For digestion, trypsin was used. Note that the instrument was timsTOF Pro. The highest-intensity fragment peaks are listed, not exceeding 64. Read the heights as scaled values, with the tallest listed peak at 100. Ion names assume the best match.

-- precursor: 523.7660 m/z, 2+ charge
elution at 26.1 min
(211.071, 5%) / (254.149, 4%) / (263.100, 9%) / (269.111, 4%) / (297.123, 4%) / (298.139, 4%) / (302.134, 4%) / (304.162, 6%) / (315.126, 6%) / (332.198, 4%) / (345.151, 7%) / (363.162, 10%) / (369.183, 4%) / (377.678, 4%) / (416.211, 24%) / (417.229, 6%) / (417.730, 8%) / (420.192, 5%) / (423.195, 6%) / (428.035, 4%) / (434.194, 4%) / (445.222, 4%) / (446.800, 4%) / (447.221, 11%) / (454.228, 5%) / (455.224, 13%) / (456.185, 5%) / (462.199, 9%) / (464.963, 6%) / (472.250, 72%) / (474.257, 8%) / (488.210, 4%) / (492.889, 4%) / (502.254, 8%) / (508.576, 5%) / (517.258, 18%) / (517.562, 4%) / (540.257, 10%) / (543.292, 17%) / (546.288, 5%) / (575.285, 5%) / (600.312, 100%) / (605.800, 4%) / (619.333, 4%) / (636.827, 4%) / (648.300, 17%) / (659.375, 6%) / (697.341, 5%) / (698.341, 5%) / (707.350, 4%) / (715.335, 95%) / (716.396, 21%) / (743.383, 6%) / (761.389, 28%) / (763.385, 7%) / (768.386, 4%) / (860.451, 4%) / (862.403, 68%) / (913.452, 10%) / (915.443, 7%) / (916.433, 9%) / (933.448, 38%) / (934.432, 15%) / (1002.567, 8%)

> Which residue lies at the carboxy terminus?
R = arginine.

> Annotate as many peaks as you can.
y6 600.31
y7 715.34
y4 472.25
y8 862.40
y9 933.45
y5 543.29
y4-NH3 455.22
b4 447.22
y9-NH3 916.43
y9-H2O 915.44
b8 743.38
y2 304.16
y8-NH3++ 423.20
b6 575.29
b3 332.20
int. PAE 298.14

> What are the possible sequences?
IAFDGAPAER 99%

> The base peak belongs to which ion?
m/z: 600.312 | Ion: y6 | Description: the last 6 residues (GAPAER), charge 1+

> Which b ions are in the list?
b3, b4, b6 and b8.

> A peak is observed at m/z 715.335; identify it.
Ion: y7. m/z: 715.335. Corresponds to the last 7 residues (DGAPAER), charge 1+.

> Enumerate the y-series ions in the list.
y2, y4, y5, y6, y7, y8 and y9.